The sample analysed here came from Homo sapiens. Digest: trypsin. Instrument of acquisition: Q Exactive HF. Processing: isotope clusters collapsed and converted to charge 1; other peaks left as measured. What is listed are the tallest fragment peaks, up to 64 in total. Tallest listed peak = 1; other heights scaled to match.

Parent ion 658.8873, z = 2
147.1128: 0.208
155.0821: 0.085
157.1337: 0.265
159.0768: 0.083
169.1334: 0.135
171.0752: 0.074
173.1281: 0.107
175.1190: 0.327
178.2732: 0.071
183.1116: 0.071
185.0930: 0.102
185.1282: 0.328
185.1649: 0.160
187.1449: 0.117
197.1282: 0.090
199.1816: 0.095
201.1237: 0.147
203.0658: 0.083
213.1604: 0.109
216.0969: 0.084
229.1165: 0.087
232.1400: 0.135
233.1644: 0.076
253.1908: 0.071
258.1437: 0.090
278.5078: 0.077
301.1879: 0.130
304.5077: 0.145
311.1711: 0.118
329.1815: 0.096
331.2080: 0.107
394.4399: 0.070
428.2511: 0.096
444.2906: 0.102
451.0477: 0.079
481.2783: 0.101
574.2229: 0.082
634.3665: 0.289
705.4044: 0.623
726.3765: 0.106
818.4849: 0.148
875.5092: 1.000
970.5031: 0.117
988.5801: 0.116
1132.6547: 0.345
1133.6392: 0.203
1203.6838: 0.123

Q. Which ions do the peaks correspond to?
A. 175.1190 is y1, 232.1400 is y2, 331.2080 is y3, 444.2906 is y4, 634.3665 is y5, 705.4044 is y6, 818.4849 is y7, 875.5092 is y8, 1132.6547 is y11, 1203.6838 is y12, 185.1282 is b2, 329.1815 is b4, 311.1711 is b4-18, 481.2783 is b6-18, 157.1337 is a2, 301.1879 is a4, 159.0768 is internal AS, 185.1649 is internal IV-28, 213.1604 is internal IV, 216.0969 is internal ASG, 258.1437 is internal SGL

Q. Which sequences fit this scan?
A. {"IASGLGLAW(kyn)IVGR": "90%"}

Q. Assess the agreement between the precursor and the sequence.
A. Theoretical m/z = 658.8879, thus error = -0.9 ppm.